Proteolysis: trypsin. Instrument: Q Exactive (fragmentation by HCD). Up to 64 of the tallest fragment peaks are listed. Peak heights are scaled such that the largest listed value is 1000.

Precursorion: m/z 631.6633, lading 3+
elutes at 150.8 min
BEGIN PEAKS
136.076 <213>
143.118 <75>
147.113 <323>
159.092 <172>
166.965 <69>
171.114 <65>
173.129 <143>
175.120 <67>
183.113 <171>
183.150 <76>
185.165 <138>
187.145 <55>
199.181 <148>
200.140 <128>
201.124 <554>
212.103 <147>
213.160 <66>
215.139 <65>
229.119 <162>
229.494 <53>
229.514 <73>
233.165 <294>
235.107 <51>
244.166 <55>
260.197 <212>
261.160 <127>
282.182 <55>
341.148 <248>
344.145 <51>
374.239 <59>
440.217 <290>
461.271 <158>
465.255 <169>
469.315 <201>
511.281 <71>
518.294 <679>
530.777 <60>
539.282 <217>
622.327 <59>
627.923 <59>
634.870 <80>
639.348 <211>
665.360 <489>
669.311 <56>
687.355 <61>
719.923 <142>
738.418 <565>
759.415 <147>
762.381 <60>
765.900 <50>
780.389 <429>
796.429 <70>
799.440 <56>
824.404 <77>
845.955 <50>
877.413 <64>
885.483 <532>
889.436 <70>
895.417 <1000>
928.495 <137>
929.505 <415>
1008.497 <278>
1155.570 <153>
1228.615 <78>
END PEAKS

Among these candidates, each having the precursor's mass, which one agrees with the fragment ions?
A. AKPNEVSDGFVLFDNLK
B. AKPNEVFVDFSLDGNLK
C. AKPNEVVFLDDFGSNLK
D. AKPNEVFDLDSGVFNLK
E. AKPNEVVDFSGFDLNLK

C

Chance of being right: 0.99
Ion assignments:
y8	895.417
y5	518.294
b7	738.418
internal-EV-28	201.124
b8	885.483
y6	665.360
y7	780.389
y1	147.113
internal-FL-28	233.165
internal-PNEV	440.217
y9	1008.497
internal-PNE	341.148
internal-PNEVV	539.282
y2	260.197
b6	639.348
b2-17	183.113
internal-EV	229.119
y4	461.271
y10	1155.570
internal-PN	212.103
b2	200.140
internal-FL	261.160
b11	1228.615
y8-18	877.413
y7-18	762.381
y3	374.239
internal-LDD	344.145